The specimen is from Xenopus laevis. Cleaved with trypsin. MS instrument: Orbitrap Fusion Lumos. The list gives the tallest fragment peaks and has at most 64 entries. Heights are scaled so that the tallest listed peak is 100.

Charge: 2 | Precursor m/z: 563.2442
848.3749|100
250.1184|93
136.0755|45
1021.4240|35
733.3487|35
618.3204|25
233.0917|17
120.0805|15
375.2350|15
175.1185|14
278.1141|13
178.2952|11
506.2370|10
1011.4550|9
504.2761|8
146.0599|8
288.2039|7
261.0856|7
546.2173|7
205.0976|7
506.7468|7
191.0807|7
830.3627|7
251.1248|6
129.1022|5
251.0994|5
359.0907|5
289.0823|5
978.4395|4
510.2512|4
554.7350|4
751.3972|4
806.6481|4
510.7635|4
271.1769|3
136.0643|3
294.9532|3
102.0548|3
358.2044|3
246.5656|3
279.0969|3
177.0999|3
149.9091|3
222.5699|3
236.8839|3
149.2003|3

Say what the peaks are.
102.0548 is Imm-E; 136.0755 is Imm-Y; 175.1185 is y1+; 250.1184 is a2+; 261.0856 is b2-NH3+; 271.1769 is y2-NH3+; 278.1141 is b2+; 279.0969 is internal-YD; 288.2039 is y2+; 358.2044 is y3-NH3+; 375.2350 is y3+; 504.2761 is y4+; 554.7350 is prec-NH3++; 618.3204 is y5+; 733.3487 is y6+; 830.3627 is y7-H2O+; 848.3749 is y7+

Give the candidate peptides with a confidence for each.
NYDDNESLR (prob. 99%)

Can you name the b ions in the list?
b2.

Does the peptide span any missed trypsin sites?
None.

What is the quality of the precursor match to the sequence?
Theoretical m/z 563.2440; mass error +0.4 ppm.

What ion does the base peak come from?
Ion y7+ is the peak at m/z 848.3749: the last 7 residues (DDNESLR), charge 1+.